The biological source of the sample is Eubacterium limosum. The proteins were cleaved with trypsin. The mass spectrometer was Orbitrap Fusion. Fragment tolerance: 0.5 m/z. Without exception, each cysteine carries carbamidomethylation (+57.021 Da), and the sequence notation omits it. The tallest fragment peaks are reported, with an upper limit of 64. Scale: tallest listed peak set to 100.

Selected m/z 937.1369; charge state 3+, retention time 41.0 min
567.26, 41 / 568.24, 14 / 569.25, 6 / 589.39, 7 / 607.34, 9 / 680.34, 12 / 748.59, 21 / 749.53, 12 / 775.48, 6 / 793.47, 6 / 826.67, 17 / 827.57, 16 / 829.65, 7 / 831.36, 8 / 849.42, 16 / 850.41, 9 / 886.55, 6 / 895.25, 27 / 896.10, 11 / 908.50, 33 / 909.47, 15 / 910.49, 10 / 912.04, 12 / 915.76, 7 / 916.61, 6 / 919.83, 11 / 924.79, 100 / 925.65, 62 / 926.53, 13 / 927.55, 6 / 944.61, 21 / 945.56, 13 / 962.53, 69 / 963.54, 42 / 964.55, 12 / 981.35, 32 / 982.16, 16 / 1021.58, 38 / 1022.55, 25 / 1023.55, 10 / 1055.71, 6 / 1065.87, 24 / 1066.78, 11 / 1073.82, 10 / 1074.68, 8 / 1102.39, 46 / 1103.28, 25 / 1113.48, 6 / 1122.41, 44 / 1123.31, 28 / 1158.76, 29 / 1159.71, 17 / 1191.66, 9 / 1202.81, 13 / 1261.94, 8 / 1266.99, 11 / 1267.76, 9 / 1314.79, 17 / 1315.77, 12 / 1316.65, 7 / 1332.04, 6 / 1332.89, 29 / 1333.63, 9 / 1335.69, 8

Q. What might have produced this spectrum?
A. ASFSTIGGQIPVGVCGSGIIDLICEMK
Reliability: 99%
Other candidates: nothing close

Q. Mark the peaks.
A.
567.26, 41 [y4] / 568.24, 14 [y4 isotope] / 569.25, 6 [unassigned] / 589.39, 7 [b6-H2O] / 607.34, 9 [b6] / 680.34, 12 [y5] / 748.59, 21 [y13++] / 749.53, 12 [unassigned] / 775.48, 6 [y6-H2O] / 793.47, 6 [y6] / 826.67, 17 [y15++] / 827.57, 16 [unassigned] / 829.65, 7 [b18-H2O++] / 831.36, 8 [unassigned] / 849.42, 16 [b9] / 850.41, 9 [b9 isotope] / 886.55, 6 [unassigned] / 895.25, 27 [b19++] / 896.10, 11 [unassigned] / 908.50, 33 [y7] / 909.47, 15 [y7 isotope] / 910.49, 10 [unassigned] / 912.04, 12 [unassigned] / 915.76, 7 [unassigned] / 916.61, 6 [unassigned] / 919.83, 11 [unassigned] / 924.79, 100 [y17++] / 925.65, 62 [unassigned] / 926.53, 13 [unassigned] / 927.55, 6 [unassigned] / 944.61, 21 [b10-H2O] / 945.56, 13 [unassigned] / 962.53, 69 [b10] / 963.54, 42 [b10 isotope] / 964.55, 12 [unassigned] / 981.35, 32 [y18++] / 982.16, 16 [unassigned] / 1021.58, 38 [y8] / 1022.55, 25 [y8 isotope] / 1023.55, 10 [unassigned] / 1055.71, 6 [unassigned] / 1065.87, 24 [b22++] / 1066.78, 11 [unassigned] / 1073.82, 10 [y20++] / 1074.68, 8 [unassigned] / 1102.39, 46 [y21++] / 1103.28, 25 [unassigned] / 1113.48, 6 [unassigned] / 1122.41, 44 [b23++] / 1123.31, 28 [unassigned] / 1158.76, 29 [y22++ or b12] / 1159.71, 17 [unassigned] / 1191.66, 9 [y10] / 1202.81, 13 [unassigned] / 1261.94, 8 [unassigned] / 1266.99, 11 [b25++] / 1267.76, 9 [unassigned] / 1314.79, 17 [b14] / 1315.77, 12 [b14 isotope] / 1316.65, 7 [unassigned] / 1332.04, 6 [unassigned] / 1332.89, 29 [unassigned] / 1333.63, 9 [unassigned] / 1335.69, 8 [y12]

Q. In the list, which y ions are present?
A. y4, y5, y6, y7, y8, y10, y12, y13, y15, y17, y18, y20 and y21.

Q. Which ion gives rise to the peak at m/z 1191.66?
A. At m/z 1191.66 the ion is y10, which denotes the last 10 residues (GIIDLICEMK), charge 1+.

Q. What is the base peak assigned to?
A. The peak at m/z 924.79 is assigned to y17++, which represents the last 17 residues (PVGVCGSGIIDLICEMK), charge 2+.